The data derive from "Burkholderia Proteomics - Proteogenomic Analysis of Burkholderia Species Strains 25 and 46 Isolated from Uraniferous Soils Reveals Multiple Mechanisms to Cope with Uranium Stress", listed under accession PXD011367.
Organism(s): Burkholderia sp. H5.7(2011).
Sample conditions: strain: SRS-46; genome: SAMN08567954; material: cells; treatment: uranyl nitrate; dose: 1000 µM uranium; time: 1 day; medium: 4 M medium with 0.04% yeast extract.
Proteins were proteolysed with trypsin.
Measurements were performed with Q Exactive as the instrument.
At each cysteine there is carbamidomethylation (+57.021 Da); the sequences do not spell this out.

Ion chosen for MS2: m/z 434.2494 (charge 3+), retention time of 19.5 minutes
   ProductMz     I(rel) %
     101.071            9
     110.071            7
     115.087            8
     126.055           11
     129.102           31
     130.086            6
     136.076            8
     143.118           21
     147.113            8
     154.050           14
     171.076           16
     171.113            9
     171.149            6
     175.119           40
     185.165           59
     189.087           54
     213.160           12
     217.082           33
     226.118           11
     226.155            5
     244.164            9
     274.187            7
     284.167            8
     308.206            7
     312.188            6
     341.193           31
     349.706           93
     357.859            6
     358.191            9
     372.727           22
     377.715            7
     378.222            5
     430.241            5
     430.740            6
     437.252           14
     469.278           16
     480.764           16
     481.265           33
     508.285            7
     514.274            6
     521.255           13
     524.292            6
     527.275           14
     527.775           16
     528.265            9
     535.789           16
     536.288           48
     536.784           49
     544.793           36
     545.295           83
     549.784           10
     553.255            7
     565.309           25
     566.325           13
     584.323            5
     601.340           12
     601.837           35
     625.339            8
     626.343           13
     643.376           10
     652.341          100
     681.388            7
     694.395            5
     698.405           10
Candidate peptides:
  VIQTDEKGRVR [firm]
Formula: C54H97N19O18
Calculated mass: 1299.7259 Da
Bond coverage: 8 of 10
Neutral mass: 1299.726 Da
Stretches of unproven order: K7-R9
Identified fragments: 101.071 (immonium Q), 175.119 (y1), 185.165 (a2), 213.160 (b2), 274.187 (y2), 308.206 (y5^2+), 372.727 (y6^2+), 430.241 (y7^2+), 430.740 (y7^2+ iso1), 480.764 (y8^2+), 535.789 (y9-H2O^2+), 544.793 (y9^2+), 601.340 (y10^2+)